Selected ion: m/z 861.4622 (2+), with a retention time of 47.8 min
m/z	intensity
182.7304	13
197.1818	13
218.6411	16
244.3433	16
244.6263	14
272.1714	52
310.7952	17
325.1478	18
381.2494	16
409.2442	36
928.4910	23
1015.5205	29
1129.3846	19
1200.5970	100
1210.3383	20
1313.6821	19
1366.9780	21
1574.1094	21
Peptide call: [Gln->pyro-Glu]-QLALIGQSGLQATGEPR
Confidence in the match: 90%
Alternatives: none
Mods: cyclisation to pyroglutamate on the N-terminus; Elemental formula: C74H124N22O25; Monoisotopic mass: 1720.9108 Da; Backbone bonds with an ion: 5 of 16; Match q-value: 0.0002; From protein: PNPLA domain-containing protein (CT1556, Q8KC70); Position in protein: 603-619; Organism: Chlorobaculum tepidum; Observed mass: 1720.910 Da
Assigned peaks: 1200.5970 y12, 272.1714 y2, 409.2442 b4, 1015.5205 y10, 928.4910 y9, 1313.6821 y13, 381.2494 a4

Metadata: Origin (species): Chlorobaculum tepidum TLS. Sample details: material: extracellular sulfur globules; time: 20 hours post incubation. The proteins underwent trypsin digestion. Which fragmentation method? HCD.